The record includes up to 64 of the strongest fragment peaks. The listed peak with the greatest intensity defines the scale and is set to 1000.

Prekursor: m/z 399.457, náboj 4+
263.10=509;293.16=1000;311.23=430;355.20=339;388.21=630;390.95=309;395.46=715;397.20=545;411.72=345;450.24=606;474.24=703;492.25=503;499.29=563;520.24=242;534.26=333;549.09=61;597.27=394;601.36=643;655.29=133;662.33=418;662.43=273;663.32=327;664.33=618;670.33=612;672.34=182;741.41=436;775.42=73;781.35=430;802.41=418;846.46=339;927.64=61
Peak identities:
m/z 397.20: y3
m/z 534.26: y4
m/z 662.33: y5
m/z 775.42: y6
m/z 388.21: y6++
m/z 846.46: y7
m/z 474.24: y8++
m/z 355.20: b3-NH3
m/z 802.41: b7-H2O
m/z 672.34: b11-H2O++
m/z 520.24: KDFE internal
Proposed peptide: KKDFETAIQHYSK
Chance of being right: 0.90
Chemical formula: C72H111N19O22 | Explained intensity: 32% | Bonds covered: 6 of 12 | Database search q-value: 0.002 | Stretches of unproven order: K1-E5, Y11-K13

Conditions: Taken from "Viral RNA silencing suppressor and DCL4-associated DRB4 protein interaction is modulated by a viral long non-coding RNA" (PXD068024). Organism: Nicotiana benthamiana. The sample: material: leaf; treatment: TurboID-EYFP-p14 (bait); extract: streptavidin enrichment of biotinylated proteins; dose: 200 µM biotin; time: 40 h post-infiltration plus 6 h biotin; method: timsTOF Pro 2, DDA. The sample was digested using trypsin.